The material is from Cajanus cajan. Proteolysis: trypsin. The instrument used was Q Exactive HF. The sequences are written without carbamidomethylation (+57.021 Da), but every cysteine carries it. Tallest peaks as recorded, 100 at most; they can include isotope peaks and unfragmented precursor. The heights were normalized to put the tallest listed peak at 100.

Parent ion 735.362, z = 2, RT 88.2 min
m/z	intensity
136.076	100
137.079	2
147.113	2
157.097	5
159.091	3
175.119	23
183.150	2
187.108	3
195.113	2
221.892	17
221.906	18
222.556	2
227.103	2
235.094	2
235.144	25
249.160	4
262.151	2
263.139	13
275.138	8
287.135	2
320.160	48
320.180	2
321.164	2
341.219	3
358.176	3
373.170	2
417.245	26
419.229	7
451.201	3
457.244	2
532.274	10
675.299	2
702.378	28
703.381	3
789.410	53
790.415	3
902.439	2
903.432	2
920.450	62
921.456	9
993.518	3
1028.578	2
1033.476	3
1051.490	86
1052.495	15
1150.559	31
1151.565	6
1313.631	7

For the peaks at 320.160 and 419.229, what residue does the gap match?
Gap 99.069: valine (V), residue mass 99.068.

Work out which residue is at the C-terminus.
The residue is arginine (R).

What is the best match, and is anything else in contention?
1. GVYVMMSGLDLER	99%

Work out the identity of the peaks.
* 136.076 = imm. Y
* 137.079 = imm. Y M+1
* 157.097 = b2
* 175.119 = y1
* 235.144 = int. VY-CO
* 263.139 = int. VY
* 287.135 = y2-NH3
* 320.160 = b3
* 321.164 = b3 M+1
* 373.170 = int. SGLD
* 417.245 = y3
* 419.229 = b4
* 532.274 = y4
* 702.378 = y6
* 703.381 = y6 M+1
* 789.410 = y7
* 790.415 = y7 M+1
* 902.439 = y8-H2O
* 903.432 = y8-NH3
* 920.450 = y8
* 921.456 = y8 M+1
* 1033.476 = y9-H2O
* 1051.490 = y9
* 1052.495 = y9 M+1
* 1150.559 = y10
* 1151.565 = y10 M+1
* 1313.631 = y11

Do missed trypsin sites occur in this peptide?
No, none.